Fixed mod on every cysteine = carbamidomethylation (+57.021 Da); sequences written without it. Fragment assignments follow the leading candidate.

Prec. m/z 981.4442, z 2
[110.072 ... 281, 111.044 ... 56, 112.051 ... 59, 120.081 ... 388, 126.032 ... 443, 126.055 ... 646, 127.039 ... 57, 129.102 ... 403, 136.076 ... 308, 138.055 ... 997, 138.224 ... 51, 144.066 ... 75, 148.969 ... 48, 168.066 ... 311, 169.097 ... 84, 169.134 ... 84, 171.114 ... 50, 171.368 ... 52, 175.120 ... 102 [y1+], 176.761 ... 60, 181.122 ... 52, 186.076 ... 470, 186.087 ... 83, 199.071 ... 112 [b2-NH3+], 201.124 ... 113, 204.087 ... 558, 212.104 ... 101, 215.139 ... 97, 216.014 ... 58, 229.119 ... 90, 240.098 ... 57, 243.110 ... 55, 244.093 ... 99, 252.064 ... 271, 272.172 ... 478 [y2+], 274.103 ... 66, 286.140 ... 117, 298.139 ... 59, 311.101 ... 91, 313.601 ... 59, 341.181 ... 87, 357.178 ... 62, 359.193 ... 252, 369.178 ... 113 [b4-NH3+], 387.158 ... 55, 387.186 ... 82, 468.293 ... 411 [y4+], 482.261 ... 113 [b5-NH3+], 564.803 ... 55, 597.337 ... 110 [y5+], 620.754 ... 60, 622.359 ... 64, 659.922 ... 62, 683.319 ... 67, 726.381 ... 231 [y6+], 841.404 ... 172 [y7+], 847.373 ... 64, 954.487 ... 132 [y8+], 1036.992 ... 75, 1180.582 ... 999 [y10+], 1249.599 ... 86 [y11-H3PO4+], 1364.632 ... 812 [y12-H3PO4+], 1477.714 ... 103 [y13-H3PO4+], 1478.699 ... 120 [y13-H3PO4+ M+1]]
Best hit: TNGLLDS[+79.9663]PELDEEPVPR at M+1
Match probability: 65%
Close rivals: T[+79.9663]N[+0.9840]GLLDSPELDEEPVPR 25%
Protein match: CAP-Gly domain-containing protein (A0A913WSX0); Position in protein: 1692-1708; Taxon: Exaiptasia diaphana; Neutral mass: 1960.874 Da (M+1 peak)

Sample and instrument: Origin (species): Exaiptasia diaphana. Sample details: material: whole anemones; extract: TiO2 phosphopeptide enrichment after high pH fractionation. Enzyme used for proteolysis: trypsin. Fragments with a clear isotope pattern were recalculated as singly charged ions.